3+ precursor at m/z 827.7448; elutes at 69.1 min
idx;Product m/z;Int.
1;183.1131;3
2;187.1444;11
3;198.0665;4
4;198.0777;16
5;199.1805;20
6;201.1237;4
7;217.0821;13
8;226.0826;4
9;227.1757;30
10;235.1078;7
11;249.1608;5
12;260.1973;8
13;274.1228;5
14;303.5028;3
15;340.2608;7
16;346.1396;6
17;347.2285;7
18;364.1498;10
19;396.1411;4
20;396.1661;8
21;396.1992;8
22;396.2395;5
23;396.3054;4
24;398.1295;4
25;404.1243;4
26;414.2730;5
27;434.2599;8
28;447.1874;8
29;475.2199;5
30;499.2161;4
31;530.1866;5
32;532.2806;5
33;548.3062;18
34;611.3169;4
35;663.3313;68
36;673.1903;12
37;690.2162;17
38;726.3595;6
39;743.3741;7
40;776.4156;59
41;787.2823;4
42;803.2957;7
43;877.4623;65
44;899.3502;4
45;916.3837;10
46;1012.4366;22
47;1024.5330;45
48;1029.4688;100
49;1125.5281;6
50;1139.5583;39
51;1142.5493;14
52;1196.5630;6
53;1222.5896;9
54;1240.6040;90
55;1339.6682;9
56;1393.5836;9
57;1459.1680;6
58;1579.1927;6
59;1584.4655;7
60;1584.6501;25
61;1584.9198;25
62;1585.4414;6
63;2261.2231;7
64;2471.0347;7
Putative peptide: ILIC[Carbamidomethyl]NENGDLVTDFTLDNSSIK
Confidence: secure
Modifications: carbamidomethylation on C4 | Calculated monoisotopic mass: 2480.2105 Da | Error: +0.8 ppm | Intensity explained: 71% | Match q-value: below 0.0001 | Observed mass: 2480.213 Da
Assigned peaks: [(183.1131, "VT-18 internal"), (199.1805, "a2"), (201.1237, "VT internal"), (217.0821, "TD internal"), (227.1757, "b2"), (260.1973, "y2"), (274.1228, "IC[Carbamidomethyl] internal"), (340.2608, "b3"), (346.1396, "TDF-18 internal"), (347.2285, "y3"), (364.1498, "TDF internal"), (404.1243, "C[Carbamidomethyl]NE internal"), (434.2599, "y4"), (548.3062, "y5"), (663.3313, "y6"), (743.3741, "b6"), (776.4156, "y7"), (877.4623, "y8"), (1012.4366, "b9-17"), (1024.5330, "y9"), (1029.4688, "b9"), (1125.5281, "b10-17"), (1139.5583, "y10"), (1142.5493, "b10"), (1222.5896, "y11-18"), (1240.6040, "y11"), (1339.6682, "y12")]

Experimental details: Biological source: Schistosoma mansoni. Sample conditions: material: esophageal fragment; time: adult, 45 days after mouse infection. Proteins were cut into peptides with trypsin.